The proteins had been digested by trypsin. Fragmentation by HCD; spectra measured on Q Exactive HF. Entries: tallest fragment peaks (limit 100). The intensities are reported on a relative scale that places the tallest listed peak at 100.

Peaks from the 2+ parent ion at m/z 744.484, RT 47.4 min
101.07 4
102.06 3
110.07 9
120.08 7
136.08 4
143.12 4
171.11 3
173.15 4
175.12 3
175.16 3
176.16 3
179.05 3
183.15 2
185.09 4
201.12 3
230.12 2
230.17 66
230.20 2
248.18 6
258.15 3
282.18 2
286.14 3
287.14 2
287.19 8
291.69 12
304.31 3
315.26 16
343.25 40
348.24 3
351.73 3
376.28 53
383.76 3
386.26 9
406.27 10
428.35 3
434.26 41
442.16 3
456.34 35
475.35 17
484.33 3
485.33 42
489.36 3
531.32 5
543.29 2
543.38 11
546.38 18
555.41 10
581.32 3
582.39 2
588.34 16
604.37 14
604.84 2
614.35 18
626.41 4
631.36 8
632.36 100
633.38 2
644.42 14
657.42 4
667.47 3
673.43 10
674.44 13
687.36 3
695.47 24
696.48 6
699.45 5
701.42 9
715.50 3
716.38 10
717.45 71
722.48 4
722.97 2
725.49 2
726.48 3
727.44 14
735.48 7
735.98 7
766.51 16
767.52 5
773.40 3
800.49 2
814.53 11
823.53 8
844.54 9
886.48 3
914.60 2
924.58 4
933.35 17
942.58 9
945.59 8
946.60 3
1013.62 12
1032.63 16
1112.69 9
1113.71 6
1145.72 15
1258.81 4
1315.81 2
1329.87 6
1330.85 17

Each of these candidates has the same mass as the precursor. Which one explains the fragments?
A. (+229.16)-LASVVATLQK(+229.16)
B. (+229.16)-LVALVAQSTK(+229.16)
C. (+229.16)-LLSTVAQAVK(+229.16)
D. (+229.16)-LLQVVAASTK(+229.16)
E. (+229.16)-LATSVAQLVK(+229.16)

(+229.16)-LLSTVAQAVK(+229.16), candidate C.

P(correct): 0.99
Explained peaks:
| m/z | ion |
|---|---|
| 230.17 | cleaved tag |
| 376.28 | y1 |
| 343.25 | b1 |
| 456.34 | b2 |
| 546.38 | y3 |
| 475.35 | y2 |
| 1032.63 | y8 |
| 315.26 | a1 |
| 1145.72 | y9 |
| 644.42 | b4 |
| 674.44 | y4 |
| 1013.62 | b8 |
| 814.53 | b6 |
| 543.38 | b3 |
| 844.54 | y6 |
| 1112.69 | b9 |
| 942.58 | b7 |
| 945.59 | y7 |
| 735.98 | precursor-H2O²⁺ M+1 |
| 735.48 | precursor-H2O²⁺ |
| 626.41 | b4-H2O |
| 657.42 | y4-NH3 |
| 101.07 | imm(Q) |
| 924.58 | b7-H2O |
| 428.35 | a2 |